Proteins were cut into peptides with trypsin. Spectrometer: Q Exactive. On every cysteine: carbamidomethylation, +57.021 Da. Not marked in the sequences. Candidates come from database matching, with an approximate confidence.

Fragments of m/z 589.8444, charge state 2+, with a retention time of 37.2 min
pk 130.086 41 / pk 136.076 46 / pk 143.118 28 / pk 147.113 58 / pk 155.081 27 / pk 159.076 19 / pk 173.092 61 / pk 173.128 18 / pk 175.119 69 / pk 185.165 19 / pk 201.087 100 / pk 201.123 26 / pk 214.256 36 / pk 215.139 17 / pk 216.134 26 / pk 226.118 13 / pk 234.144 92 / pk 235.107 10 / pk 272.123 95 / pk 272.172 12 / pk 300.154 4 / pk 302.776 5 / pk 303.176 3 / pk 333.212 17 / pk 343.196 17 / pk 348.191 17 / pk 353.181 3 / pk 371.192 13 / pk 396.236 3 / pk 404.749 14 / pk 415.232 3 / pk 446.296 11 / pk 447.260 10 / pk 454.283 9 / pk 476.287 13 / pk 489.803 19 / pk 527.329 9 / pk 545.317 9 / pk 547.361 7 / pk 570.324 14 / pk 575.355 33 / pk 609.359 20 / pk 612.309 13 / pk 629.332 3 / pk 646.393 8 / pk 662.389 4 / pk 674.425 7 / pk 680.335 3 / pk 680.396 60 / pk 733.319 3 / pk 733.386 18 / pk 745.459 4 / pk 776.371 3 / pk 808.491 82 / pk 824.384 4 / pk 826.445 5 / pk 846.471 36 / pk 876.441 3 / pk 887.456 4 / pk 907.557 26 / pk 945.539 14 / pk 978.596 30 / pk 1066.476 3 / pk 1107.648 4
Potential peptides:
- AEAVKAYLVSK | 0.99
Modifications: none
Chemical formula: C54H91N13O16
Calculated mass: 1177.6707 Da
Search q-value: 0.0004
Identified fragments: 130.09 is y1-NH3 | 136.08 is imm(Y) | 147.11 is y1 | 173.09 is a2 | 201.09 is b2 | 216.13 is y2-H2O | 234.14 is y2 | 235.11 is int. AY | 272.12 is b3 | 300.15 is int. EAV | 333.21 is y3 | 343.20 is a4 | 348.19 is int. AYL | 353.18 is b4-H2O | 371.19 is b4 | 396.24 is y7-NH3++ | 404.75 is y7++ | 446.30 is y4 | 447.26 is int. AYLV | 454.28 is y8++ | 476.29 is int. KAYL | 489.80 is y9++ | 545.32 is y10-H2O++ | 570.32 is b6 | 609.36 is y5 | 662.39 is y6-H2O | 680.40 is y6 | 733.39 is b7 | 808.49 is y7 | 846.47 is b8 | 907.56 is y8 | 945.54 is b9 | 978.60 is y9 | 1107.65 is y10